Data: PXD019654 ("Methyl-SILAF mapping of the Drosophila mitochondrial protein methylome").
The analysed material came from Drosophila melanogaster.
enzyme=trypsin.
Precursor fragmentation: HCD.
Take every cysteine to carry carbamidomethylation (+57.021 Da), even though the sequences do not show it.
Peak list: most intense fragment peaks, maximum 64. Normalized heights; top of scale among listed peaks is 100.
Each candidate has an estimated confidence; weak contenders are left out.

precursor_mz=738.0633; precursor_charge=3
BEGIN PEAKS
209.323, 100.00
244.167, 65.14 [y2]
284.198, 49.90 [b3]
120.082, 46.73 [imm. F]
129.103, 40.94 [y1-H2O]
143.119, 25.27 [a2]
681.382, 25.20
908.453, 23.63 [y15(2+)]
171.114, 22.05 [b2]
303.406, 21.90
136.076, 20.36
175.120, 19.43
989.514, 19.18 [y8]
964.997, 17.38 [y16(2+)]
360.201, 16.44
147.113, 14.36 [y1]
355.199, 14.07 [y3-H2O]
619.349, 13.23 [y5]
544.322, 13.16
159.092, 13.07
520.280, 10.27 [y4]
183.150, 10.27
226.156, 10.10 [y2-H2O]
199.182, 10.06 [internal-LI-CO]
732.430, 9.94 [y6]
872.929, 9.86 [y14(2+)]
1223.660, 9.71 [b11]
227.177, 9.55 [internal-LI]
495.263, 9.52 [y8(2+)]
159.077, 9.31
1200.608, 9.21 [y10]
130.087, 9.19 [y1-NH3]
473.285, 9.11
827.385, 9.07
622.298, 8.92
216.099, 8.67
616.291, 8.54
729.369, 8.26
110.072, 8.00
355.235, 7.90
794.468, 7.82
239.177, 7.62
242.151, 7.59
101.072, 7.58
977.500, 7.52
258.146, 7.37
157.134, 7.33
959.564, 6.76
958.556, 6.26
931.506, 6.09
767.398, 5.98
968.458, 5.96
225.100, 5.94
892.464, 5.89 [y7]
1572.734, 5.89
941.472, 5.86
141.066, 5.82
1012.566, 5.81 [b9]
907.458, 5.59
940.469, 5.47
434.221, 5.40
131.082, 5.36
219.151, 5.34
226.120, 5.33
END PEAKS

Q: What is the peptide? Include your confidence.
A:
1. GLILACIRDPNPCIVFEPK (0.99)

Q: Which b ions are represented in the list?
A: b2, b3, b9 and b11.

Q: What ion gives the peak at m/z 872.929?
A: m/z 872.929 is identified as y14(2+), representing the last 14 residues (CIRDPNPCIVFEPK), charge 2+.

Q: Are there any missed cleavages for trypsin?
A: The enzyme failed to cut after R8, giving a count of 1.

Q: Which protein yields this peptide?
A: 2-oxoisovalerate dehydrogenase subunit beta, mitochondrial (CG17691-RE, H0RNB9), residues 222 to 240 (other genes whose proteins hold it: 2).